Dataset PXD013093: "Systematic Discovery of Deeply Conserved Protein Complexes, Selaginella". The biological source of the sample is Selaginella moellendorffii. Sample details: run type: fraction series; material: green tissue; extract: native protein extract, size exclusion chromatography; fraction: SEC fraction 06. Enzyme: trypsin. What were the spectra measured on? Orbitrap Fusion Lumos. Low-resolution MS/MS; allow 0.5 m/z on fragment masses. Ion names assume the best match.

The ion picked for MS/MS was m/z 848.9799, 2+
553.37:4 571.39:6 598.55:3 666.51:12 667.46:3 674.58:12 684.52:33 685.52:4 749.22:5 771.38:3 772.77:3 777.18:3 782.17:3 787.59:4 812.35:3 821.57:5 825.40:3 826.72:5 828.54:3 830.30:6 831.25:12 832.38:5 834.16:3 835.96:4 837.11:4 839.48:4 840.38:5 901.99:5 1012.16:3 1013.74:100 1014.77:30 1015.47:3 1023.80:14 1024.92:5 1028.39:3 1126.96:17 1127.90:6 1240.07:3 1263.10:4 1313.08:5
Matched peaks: 674.58 = y5; 787.59 = y6; 1013.74 = y8; 1126.96 = y9; 749.22 = y12²⁺; 571.39 = b5; 684.52 = b6; 1023.80 = b9; 553.37 = b5-H2O; 666.51 = b6-H2O; 685.52 = b6 iso1; 1014.77 = y8 iso1; 1024.92 = b9 iso1; 1127.90 = y9 iso1
Sequence: SLQELLPEIPLW[+31.9898]VK
Confidence in the match: 35%
Close rivals: something else (65%)
Measured neutral mass: 1695.945 Da